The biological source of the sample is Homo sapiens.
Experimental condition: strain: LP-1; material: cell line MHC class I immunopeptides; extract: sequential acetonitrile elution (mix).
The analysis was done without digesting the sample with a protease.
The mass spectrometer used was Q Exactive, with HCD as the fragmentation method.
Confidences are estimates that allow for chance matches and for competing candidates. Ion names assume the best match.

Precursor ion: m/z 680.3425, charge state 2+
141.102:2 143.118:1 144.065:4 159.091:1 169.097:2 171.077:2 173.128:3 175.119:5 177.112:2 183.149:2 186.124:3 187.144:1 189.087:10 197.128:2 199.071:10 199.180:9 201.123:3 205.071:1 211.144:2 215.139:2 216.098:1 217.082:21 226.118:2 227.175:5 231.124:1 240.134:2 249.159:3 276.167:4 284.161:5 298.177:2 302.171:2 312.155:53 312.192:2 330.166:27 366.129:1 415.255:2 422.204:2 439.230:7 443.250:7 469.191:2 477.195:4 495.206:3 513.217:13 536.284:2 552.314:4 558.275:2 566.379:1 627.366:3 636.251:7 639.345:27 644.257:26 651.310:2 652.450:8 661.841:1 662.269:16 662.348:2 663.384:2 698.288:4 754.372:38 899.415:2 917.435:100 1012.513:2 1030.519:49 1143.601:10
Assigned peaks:
175.119  y1
276.167  y2
439.230  y3
552.314  y4
639.345  y5
754.372  y6
917.435  y7
1030.519  y8
1143.601  y9
217.082  b2
330.166  b3
443.250  b4
422.204  y3-NH3
1012.513  y8-H2O
199.071  b2-H2O
312.155  b3-H2O
189.087  a2
302.171  a3
415.255  a4
173.128  SL-CO internal
187.144  TL-CO internal
197.128  TL-H2O internal
199.180  LL-CO internal
201.123  SL internal
215.139  TL internal
227.175  LL internal
366.129  YDS internal
Likeliest peptide: DTLLYDSLYTR
Chance of being right: 0.99
Precursor error: -1.0 ppm; Share of listed intensity explained: 74%; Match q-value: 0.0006; Source protein: Guanine nucleotide exchange factor subunit RIC1 (RIC1, Q4ADV7); Species: Homo sapiens; Order taken from the database: D1-T2